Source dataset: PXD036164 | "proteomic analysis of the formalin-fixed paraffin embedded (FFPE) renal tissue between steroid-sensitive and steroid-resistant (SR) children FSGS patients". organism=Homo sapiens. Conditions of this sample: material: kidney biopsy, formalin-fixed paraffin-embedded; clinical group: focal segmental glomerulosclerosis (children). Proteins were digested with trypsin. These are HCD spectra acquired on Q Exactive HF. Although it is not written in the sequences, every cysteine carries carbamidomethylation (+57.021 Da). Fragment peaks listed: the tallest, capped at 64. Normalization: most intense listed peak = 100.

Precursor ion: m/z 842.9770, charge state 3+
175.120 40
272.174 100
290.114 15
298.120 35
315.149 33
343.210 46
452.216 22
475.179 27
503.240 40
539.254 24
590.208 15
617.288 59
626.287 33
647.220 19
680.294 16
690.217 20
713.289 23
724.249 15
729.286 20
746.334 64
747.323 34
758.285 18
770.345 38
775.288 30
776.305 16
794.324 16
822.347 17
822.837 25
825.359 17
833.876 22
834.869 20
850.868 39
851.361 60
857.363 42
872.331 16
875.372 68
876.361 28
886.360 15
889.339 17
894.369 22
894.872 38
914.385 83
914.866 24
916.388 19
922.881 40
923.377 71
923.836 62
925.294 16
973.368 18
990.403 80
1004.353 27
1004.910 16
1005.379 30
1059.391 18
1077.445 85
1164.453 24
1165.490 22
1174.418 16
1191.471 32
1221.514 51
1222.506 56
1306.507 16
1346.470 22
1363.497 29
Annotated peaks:
  175.120 y1 +R
  272.174 y2 +P
  343.210 y3 +A
  503.240 y4 +C
  617.288 y5 +N
  746.334 y6 +E
  875.372 y7 +E
  990.403 y8 +D
  1077.445 y9 +S
  1191.471 y10 +N
  1306.507 y11 +D
  315.149 b2 +WQ
  475.179 b3 +C
  590.208 b4 +D
  647.220 b5 +G
  775.288 b6 +Q
  889.339 b7 +N
  1004.353 b8 +D
  857.363 y7-18
  973.368 y8-17
  298.120 b2-17
Peptide: WQCDGQNDCGDNSDEENCAPR (99%)
Modified residues: only the fixed ones | Theoretical neutral mass: 2525.8867 Da | Error: +8.9 ppm | Intensity explained: 42% | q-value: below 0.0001 | Protein: Low-density lipoprotein receptor-related protein 2 (LRP2, P98164) | Residues: 3737-3757 | Protein's organism: Homo sapiens | Observed mass: 2525.909 Da | Stretches of unproven order: W1-Q2, C9-G10